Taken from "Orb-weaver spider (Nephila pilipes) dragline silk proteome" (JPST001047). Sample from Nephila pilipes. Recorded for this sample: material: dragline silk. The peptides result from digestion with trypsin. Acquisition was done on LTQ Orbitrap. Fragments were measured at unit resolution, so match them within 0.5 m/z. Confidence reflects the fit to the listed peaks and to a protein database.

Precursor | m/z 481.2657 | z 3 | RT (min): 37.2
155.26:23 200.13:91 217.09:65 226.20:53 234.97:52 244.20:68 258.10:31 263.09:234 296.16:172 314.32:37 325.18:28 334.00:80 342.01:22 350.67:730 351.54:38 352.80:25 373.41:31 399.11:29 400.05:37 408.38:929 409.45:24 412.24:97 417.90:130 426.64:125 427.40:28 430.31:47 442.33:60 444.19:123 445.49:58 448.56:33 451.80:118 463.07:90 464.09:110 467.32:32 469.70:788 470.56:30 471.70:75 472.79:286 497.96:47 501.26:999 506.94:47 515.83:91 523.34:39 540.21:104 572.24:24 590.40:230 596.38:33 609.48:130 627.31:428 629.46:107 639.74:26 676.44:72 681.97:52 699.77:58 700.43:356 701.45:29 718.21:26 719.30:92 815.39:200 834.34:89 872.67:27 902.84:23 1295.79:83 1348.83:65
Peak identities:
| m/z | ion |
|---|---|
| 430.31 | y4 |
| 718.21 | y6 |
| 815.39 | y7 |
| 408.38 | y7++ |
| 451.80 | y8++ |
| 515.83 | y9++ |
| 412.24 | b4 |
| 540.21 | b5 |
| 627.31 | b6 |
| 314.32 | b6++ |
| 426.64 | b8++ |
| 325.18 | y3-H2O |
| 350.67 | y6-H2O++ |
| 399.11 | y7-H2O++ |
| 523.34 | b5-NH3 |
| 834.34 | b8-H2O |
| 417.90 | b8-H2O++ |
| 590.40 | y5 or b11-NH3++ |
Best hit: KGLIQSPQC(cam)SPVK
Confidence in the match: 0.98
Mods: carbamidomethylation on C9; Molecular formula: C62H108N18O19S; Calculated monoisotopic mass: 1440.7759 Da; Error: -0.4 ppm; Intensity explained: 41%; From protein: Spider venom protein (NPIL_327911, A0A8X6USE9); Residues: 22-34; Taxon: Nephila pilipes; Precursor neutral mass: 1440.775 Da; Stretches of unproven order: K1-I4, S10-K13